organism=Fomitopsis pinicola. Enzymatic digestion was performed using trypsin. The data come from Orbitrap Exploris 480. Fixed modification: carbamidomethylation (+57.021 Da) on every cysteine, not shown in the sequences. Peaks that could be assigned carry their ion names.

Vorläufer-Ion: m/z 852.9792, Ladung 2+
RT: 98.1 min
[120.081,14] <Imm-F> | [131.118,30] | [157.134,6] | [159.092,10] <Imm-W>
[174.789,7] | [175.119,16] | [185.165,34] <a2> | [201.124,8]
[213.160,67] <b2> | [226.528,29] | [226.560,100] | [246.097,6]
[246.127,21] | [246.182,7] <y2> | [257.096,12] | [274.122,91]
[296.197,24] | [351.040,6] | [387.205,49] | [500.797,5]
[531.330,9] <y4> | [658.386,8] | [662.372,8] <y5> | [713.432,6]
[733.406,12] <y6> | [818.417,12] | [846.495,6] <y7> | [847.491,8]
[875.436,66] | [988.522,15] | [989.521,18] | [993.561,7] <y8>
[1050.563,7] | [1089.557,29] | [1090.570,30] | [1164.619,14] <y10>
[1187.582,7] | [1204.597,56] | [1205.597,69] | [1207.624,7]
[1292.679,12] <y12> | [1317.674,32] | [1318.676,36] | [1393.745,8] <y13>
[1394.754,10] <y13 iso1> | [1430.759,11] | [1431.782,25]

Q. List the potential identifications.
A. VLVTGANGFIAMWVVK
Certainty: 0.99

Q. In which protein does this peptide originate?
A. NAD(P)-binding protein (DAEQUDRAFT_703354, A0A165TLN4, Daedalea quercina), residues 9 to 24 (other genes whose proteins hold it: 1).

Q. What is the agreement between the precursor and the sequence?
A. The theoretical m/z is 852.9789, which gives an error of +0.3 ppm.

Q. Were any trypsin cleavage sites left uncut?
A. Zero.